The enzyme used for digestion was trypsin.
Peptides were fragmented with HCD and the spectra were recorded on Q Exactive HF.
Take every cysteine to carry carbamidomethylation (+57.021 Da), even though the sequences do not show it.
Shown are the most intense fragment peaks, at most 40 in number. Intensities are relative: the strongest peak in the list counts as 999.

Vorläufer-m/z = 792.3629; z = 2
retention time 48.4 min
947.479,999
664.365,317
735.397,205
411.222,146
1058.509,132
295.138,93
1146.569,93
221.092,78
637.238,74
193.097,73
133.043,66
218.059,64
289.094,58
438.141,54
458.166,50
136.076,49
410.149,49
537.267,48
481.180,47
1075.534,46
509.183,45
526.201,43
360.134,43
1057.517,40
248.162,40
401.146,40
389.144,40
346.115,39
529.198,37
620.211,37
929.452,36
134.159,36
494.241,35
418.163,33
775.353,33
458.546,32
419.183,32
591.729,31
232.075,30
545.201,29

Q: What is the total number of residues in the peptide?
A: The peptide has 15 residues.

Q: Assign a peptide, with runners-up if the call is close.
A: GYGCAQPDAPGVYTK, 99%

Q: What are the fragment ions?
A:
- y2+, 248.162
- y3+, 411.222
- y6+, 664.365
- y7+, 735.397
- y9+, 947.479
- y10+, 1075.534
- y11+, 1146.569
- b2+, 221.092
- b4+, 438.141
- b5+, 509.183
- b6+, 637.238
- y10-H2O+, 1057.517
- y10-NH3+, 1058.509
- b6-NH3+, 620.211
- a2+, 193.097
- a4+, 410.149
- int(GC), 218.059
- int(CA), 232.075
- int(GCA), 289.094
- int(CAQ), 360.134
- int(PDAPGV), 537.267
- imm C(cam), 133.043
- imm Y, 136.076

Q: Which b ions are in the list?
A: b2, b4, b5 and b6.

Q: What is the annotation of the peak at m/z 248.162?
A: The signal at m/z 248.162 corresponds to y2+, namely the last 2 residues (TK), charge 1+.

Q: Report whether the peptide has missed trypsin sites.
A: The peptide contains none.

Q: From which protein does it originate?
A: Anionic trypsin-2 (Prss2, P07146, Mus musculus), residues 217 to 231.